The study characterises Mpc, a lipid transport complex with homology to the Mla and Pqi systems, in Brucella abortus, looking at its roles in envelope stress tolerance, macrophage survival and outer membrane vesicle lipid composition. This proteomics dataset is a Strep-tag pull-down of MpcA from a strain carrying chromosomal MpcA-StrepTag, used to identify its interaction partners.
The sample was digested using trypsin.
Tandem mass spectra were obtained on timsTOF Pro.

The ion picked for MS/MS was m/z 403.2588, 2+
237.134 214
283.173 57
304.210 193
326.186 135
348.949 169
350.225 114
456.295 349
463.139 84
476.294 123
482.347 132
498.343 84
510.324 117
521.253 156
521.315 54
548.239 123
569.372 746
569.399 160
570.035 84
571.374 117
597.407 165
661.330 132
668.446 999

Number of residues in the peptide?
Length: 7 residues.

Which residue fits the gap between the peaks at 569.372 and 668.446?
A residue mass of 99.068, that of valine (V), matches the observed gap of 99.074.

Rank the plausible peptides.
HVLIRPA - high, 90%

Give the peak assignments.
456.295: y4 | 569.372: y5 | 668.446: y6 | 237.134: b2 | 350.225: b3 | 326.186: y3-17 | 482.347: int(VLIR)

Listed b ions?
b2 and b3.

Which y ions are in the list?
y4, y5 and y6.

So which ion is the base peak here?
For m/z 668.446, the assignment is y6: the last 6 residues (VLIRPA), charge 1+.